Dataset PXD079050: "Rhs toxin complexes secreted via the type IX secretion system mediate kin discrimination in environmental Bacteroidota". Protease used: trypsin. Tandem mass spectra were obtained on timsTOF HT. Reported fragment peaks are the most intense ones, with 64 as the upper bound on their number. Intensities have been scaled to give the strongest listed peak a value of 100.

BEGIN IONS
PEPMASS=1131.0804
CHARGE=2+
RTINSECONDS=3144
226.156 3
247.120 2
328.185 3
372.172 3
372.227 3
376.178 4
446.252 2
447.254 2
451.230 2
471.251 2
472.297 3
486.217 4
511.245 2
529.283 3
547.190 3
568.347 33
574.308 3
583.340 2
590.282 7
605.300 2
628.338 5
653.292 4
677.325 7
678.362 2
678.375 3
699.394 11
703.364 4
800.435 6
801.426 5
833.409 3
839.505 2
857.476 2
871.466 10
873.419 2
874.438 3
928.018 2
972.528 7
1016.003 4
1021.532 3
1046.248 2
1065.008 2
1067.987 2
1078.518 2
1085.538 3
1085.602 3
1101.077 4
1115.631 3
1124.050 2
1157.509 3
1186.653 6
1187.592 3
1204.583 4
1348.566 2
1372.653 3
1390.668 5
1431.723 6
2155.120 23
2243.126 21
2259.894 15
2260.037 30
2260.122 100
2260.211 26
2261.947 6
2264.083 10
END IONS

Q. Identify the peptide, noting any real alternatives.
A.
  FIDVDIENETLTATMPVQPK - 99%

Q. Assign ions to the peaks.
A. 568.347 -> y5; 699.394 -> y6; 871.466 -> y8; 972.528 -> y9; 590.282 -> b5; 800.435 -> y7; 1186.653 -> y11; 1390.668 -> b12; 703.364 -> b6; 372.227 -> y3; 1372.653 -> b12-H2O; 226.156 -> y2-H2O; 1085.602 -> y10; 328.185 -> internal-IDV